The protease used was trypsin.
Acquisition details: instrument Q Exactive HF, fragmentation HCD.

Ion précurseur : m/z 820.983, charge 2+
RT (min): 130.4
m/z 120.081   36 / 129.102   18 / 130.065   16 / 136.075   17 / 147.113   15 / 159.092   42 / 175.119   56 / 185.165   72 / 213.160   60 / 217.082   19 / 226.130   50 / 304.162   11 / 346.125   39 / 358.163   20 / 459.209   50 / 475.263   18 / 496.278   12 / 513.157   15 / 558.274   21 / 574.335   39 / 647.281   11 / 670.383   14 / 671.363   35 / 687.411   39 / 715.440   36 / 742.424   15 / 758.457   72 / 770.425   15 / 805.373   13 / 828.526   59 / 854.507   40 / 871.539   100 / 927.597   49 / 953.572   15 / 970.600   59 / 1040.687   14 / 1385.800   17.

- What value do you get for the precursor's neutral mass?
  Using (m/z − 1.00728) × 2, the mass is 1639.951 Da.

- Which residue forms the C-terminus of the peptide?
  Arginine, i.e. R.

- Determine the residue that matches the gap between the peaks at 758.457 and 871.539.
  Here the gap is 113.082, a match for leucine or isoleucine (L/I) with its residue mass of 113.084.

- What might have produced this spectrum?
  1. LVTDELVIALVK(+43.01)ER	probable

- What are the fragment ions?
  175.119: y1
185.165: a2
213.160: b2
217.082: internal TD
304.162: y2
346.125: internal TDE
358.163: internal DEL
459.209: internal TDEL
475.263: y3
558.274: b5
574.335: y4
670.383: y5-17
671.363: b6
687.411: y5
758.457: y6
770.425: b7
854.507: y7-17
871.539: y7
953.572: y8-17
970.600: y8

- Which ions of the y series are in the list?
  y1, y2, y3, y4, y5, y6, y7 and y8.

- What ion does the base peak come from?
  Identity of m/z 871.539: y7 - the last 7 residues (IALVKER), charge 1+.

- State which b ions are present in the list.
  b2, b5, b6 and b7.

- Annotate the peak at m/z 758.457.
  The peak at m/z 758.457 is y6: the last 6 residues (ALVKER), charge 1+.